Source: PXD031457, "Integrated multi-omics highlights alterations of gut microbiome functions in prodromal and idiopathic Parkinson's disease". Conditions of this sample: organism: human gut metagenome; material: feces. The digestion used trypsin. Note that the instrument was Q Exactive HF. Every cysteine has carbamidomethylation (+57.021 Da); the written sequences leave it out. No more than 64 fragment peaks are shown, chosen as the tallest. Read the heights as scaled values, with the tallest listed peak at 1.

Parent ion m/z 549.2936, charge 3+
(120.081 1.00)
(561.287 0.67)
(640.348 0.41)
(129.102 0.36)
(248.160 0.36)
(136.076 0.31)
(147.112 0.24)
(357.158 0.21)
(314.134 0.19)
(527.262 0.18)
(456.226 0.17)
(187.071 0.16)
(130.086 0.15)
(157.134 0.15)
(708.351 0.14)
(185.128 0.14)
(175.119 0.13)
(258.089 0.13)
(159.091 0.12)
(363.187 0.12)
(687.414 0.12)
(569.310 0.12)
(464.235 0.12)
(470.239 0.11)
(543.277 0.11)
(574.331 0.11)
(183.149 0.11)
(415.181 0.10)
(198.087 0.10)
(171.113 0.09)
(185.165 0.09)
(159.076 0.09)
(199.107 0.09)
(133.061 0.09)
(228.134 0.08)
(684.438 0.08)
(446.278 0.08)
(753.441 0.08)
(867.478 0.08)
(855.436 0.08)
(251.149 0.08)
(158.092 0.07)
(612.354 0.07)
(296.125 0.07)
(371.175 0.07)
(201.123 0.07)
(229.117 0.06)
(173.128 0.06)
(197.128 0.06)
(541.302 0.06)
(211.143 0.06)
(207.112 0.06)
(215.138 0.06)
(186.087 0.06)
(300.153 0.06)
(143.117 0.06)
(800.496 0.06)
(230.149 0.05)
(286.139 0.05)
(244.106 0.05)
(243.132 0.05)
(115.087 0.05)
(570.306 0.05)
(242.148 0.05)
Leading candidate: LPCVVAINAFPTDTK (prob. 99%)
Calculated mass: 1644.8545 Da
Explained intensity: 70%
Cleavages seen: 12 of 14
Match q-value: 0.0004
Measured neutral mass: 1644.859 Da
Order not fixed by the main ion series: L1-P2, I7-N8
Ions assigned:
(120.081 1.00) = immonium F
(561.287 0.67) = y_5
(640.348 0.41) = b_6
(129.102 0.36) = y_1-H2O
(248.160 0.36) = y_2
(136.076 0.31) = unknown
(147.112 0.24) = y_1
(357.158 0.21) = int PCV
(314.134 0.19) = int PTD
(527.262 0.18) = int PCVVA
(456.226 0.17) = int PCVV
(187.071 0.16) = unknown
(130.086 0.15) = y_1-NH3
(157.134 0.15) = int AI-CO
(708.351 0.14) = y_6
(185.128 0.14) = int AI
(175.119 0.13) = unknown
(258.089 0.13) = int PC
(159.091 0.12) = unknown
(363.187 0.12) = y_3
(687.414 0.12) = unknown
(569.310 0.12) = b_5
(464.235 0.12) = y_4
(470.239 0.11) = b_4
(543.277 0.11) = y_5-H2O
(574.331 0.11) = unknown
(183.149 0.11) = a_2
(415.181 0.10) = int PTDT
(198.087 0.10) = unknown
(171.113 0.09) = int VA
(185.165 0.09) = unknown
(159.076 0.09) = unknown
(199.107 0.09) = int PT
(133.061 0.09) = unknown
(228.134 0.08) = int IN
(684.438 0.08) = unknown
(446.278 0.08) = unknown
(753.441 0.08) = unknown
(867.478 0.08) = b_8
(855.436 0.08) = unknown
(251.149 0.08) = unknown
(158.092 0.07) = int NA-CO
(612.354 0.07) = a_6
(296.125 0.07) = int PTD-H2O
(371.175 0.07) = b_3
(201.123 0.07) = unknown
(229.117 0.06) = unknown
(173.128 0.06) = unknown
(197.128 0.06) = unknown
(541.302 0.06) = unknown
(211.143 0.06) = b_2
(207.112 0.06) = unknown
(215.138 0.06) = unknown
(186.087 0.06) = int NA
(300.153 0.06) = unknown
(143.117 0.06) = int VA-CO
(800.496 0.06) = unknown
(230.149 0.05) = y_2-H2O
(286.139 0.05) = unknown
(244.106 0.05) = unknown
(243.132 0.05) = unknown
(115.087 0.05) = unknown
(570.306 0.05) = unknown
(242.148 0.05) = unknown